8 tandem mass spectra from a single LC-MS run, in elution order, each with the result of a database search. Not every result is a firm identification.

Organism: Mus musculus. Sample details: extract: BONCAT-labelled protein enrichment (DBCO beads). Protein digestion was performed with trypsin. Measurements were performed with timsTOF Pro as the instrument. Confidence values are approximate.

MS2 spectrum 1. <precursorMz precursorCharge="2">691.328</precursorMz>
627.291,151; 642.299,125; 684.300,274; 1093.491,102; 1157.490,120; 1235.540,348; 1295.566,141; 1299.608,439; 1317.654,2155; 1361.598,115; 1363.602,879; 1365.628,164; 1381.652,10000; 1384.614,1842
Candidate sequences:
  RKNPAM[Oxidation]YENDK, low, 60%
Interpreted peaks:
ion	m/z
b10	1235.540
p	1381.652

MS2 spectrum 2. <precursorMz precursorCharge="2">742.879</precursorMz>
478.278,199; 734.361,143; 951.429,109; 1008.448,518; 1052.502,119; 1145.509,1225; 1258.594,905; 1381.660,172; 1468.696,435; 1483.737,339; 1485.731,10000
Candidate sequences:
  NIIHGSDSVKSAEK, low, 60%
Interpreted peaks:
ion	m/z
b4	478.278
p-NH3^2	734.361

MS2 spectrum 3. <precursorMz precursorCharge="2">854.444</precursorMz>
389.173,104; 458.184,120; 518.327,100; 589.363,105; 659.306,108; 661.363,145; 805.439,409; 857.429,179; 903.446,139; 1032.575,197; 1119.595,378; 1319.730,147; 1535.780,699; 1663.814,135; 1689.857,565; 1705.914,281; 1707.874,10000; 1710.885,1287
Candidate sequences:
  TASESISNLSEAGSVKK, fairly high, 90%
Interpreted peaks:
ion	m/z
b4	389.173
b5-H2O	458.184
y5	518.327
y6	589.363
y8	805.439
b9	903.446
y10	1032.575
y11	1119.595
y13	1319.730
y15	1535.780
p	1707.874

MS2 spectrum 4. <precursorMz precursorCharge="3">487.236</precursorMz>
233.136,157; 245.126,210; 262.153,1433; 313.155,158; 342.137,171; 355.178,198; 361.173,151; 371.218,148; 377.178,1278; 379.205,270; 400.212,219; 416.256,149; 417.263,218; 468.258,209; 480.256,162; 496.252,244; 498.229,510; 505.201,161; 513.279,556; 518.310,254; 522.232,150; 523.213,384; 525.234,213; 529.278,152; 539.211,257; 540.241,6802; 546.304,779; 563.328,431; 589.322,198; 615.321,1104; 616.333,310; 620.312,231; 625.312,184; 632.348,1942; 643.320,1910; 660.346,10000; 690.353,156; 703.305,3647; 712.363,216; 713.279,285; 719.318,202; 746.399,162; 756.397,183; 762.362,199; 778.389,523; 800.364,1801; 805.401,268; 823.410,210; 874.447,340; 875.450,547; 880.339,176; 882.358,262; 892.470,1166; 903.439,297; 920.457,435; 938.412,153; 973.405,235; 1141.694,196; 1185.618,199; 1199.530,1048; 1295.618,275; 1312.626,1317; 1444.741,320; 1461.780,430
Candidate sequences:
  FLRENPYYDSR, high, 99%
Interpreted peaks:
ion	m/z
y2-NH3	245.126
y2	262.153
y3	377.178
b6^2	379.205
b3	417.263
int. LREN	513.279
a4	518.310
y8^2	522.232
y4-NH3	523.213
b4-NH3	529.278
int. PYYD	539.211
y4	540.241
b4	546.304
a5	632.348
b5-NH3	643.320
b5	660.346
y5	703.305
y6	800.364
a7	892.470
b7-NH3	903.439
b7	920.457
y9	1199.530
y10-NH3	1295.618
y10	1312.626

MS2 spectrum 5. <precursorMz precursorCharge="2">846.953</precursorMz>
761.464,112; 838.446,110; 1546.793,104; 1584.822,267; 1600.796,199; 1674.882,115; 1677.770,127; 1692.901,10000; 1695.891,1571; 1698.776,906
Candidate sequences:
  LPSRPPLPGSGGSQSGAK, low, 60%
Interpreted peaks:
ion	m/z
b7	761.464
p-NH3^2	838.446
b17	1546.793
p	1692.901

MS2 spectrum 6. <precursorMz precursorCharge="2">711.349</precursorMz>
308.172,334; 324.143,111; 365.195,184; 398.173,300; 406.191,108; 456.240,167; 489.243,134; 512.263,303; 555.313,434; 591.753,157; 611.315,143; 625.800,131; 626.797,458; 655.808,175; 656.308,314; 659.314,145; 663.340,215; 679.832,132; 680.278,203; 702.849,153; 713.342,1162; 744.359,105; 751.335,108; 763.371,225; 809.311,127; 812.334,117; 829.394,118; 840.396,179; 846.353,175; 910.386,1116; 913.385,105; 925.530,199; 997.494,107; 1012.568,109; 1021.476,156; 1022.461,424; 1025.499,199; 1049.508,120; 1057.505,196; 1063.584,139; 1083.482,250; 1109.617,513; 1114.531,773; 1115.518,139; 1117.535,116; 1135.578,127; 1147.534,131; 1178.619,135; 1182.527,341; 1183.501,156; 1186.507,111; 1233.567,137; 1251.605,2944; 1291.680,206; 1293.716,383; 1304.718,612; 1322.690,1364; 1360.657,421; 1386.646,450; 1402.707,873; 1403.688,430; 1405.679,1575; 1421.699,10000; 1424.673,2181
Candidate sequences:
  AVHGFFTSNNATR, fairly high, 90%
Interpreted peaks:
ion	m/z
b3	308.172
b4	365.195
b5	512.263
y7	763.371
b8-H2O	829.394
y9	1057.505
y10	1114.531
y11-H2O	1233.567
y11	1251.605
p	1421.699

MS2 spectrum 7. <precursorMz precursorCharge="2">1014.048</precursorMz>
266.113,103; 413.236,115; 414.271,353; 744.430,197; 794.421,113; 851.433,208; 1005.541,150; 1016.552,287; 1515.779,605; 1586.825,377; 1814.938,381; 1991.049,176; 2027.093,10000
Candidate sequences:
  VLLDAPC[Carbamidomethyl]SGTGVISKDPAVK, fairly high, 90%
Interpreted peaks:
ion	m/z
y4	414.271
y7	744.430
y17^2	851.433
p-NH3^2	1005.541
y15	1515.779
y16	1586.825
y18	1814.938
p	2027.093

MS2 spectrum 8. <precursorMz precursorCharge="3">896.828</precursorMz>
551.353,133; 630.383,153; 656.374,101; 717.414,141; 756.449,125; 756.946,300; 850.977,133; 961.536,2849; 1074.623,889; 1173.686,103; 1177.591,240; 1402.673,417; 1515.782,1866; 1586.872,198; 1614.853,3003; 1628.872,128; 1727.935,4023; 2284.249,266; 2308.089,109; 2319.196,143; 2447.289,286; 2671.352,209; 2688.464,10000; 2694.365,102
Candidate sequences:
  IKEWVDKYDPGALVIPFSGALELK, fairly high, 90%
Interpreted peaks:
ion	m/z
int. PGALVI	551.353
y6	630.383
b5	656.374
y7	717.414
y15^2	756.449
y9	961.536
y10	1074.623
y11	1173.686
b9	1177.591
b13	1515.782
b14	1614.853
b15	1727.935
y22	2447.289
p	2688.464